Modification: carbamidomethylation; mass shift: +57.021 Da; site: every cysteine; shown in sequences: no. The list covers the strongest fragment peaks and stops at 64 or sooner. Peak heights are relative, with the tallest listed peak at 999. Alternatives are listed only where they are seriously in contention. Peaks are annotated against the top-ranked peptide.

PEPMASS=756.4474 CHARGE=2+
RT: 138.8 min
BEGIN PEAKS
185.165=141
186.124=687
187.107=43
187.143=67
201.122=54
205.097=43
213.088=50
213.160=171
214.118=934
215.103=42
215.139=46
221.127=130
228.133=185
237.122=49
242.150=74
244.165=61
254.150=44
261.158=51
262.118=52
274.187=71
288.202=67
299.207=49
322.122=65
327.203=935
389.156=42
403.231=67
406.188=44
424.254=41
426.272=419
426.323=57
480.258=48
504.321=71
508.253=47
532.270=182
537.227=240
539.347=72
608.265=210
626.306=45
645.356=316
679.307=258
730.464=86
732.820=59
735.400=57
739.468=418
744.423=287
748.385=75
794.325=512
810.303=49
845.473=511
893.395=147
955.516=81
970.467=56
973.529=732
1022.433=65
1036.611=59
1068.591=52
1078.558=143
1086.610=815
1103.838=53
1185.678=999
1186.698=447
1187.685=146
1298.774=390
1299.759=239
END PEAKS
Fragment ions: 274.19 = y2, 403.23 = y3, 532.27 = y4, 645.36 = y5, 744.42 = y6, 845.47 = y7, 973.53 = y8, 1086.61 = y9, 1185.68 = y10, 1298.77 = y11, 214.12 = b2, 327.20 = b3, 426.27 = b4, 539.35 = b5, 955.52 = y8-H2O, 1068.59 = y9-H2O, 186.12 = a2, 299.21 = a3, 185.17 = int VI-CO, 201.12 = int TV, 213.16 = int VI, 242.15 = int LQ
Peptide matches: {"NVIVLQTVLQ[Deamidated]EVR": 0.99}
Precursor mass error: +5.5 ppm
Bond coverage: 10 of 12

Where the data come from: Sample species: Homo sapiens. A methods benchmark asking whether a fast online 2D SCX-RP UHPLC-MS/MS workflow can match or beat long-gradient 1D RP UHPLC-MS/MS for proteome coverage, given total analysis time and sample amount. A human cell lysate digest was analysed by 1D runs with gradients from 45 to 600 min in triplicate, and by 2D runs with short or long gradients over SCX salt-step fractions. The sample: run type: fraction series; material: cell lysate tryptic digest; method: 2D SCX-RP UHPLC-MS/MS, long gradients; fraction: SCX 20 mM salt step. The proteins were cleaved with trypsin. Fragmentation technique: HCD.